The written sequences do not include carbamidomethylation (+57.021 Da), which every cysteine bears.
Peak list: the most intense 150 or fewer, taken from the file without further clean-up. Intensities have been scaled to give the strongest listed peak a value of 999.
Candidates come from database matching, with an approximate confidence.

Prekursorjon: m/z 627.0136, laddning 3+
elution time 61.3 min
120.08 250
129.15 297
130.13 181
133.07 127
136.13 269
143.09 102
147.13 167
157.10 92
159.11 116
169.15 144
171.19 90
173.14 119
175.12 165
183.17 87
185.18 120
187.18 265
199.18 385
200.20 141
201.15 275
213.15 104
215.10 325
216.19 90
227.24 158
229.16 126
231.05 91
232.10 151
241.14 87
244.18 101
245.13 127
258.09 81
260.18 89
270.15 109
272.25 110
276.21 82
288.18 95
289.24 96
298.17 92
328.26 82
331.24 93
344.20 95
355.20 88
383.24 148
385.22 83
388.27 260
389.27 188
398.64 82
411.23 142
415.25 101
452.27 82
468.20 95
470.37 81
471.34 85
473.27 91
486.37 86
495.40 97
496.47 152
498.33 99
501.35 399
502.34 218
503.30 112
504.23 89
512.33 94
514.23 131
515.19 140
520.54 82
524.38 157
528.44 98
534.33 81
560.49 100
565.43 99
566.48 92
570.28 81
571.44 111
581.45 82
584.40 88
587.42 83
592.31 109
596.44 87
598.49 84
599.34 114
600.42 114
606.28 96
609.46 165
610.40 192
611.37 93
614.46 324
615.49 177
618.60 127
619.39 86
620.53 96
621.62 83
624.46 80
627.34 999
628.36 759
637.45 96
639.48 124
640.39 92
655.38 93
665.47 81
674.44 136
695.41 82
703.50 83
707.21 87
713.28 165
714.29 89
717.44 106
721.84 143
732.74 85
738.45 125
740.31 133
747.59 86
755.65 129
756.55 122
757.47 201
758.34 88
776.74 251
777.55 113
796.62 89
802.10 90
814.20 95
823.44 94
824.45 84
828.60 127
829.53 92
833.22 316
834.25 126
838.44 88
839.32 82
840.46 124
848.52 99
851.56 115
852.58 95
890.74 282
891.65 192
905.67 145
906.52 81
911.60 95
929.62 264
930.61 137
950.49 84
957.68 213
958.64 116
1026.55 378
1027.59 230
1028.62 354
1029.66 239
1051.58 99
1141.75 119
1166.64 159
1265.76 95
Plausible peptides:
- VDLGSEHIVTDVLLVNR | 99%
Chemical formula: C82H139N23O27
Matched intensity: 24%
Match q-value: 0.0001
Precursor neutral mass: 1878.019 Da
Stretches of unproven order: S5-H7
Fragment matches: y1-H2O at 157.10, y1 at 175.12, a2 at 187.18, b2 at 215.10, y2 at 289.24, b3 at 328.26, b4 at 385.22, y3 at 388.27, y4 at 501.35, y9++ at 515.19, y10++ at 571.44, y5-H2O at 596.44, y5 at 614.46, b7 at 738.45, y14++ at 776.74, y7 at 828.60, y15++ at 833.22, y16++ at 890.74, y8 at 929.62, y8 iso1 at 930.61, b9 at 950.49, y9 at 1028.62, y9 iso1 at 1029.66, b10 at 1051.58, y10 at 1141.75, b11 at 1166.64, b12 at 1265.76

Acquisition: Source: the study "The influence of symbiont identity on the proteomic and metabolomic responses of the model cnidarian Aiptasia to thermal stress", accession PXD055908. Sample: Exaiptasia diaphana. Experimental condition: material: host tissue fraction (symbionts removed). Cleavage enzyme: trypsin. Mass spectrometer Orbitrap Fusion Lumos, fragmentation HCD. MS2 resolution: low (0.5 m/z tolerance).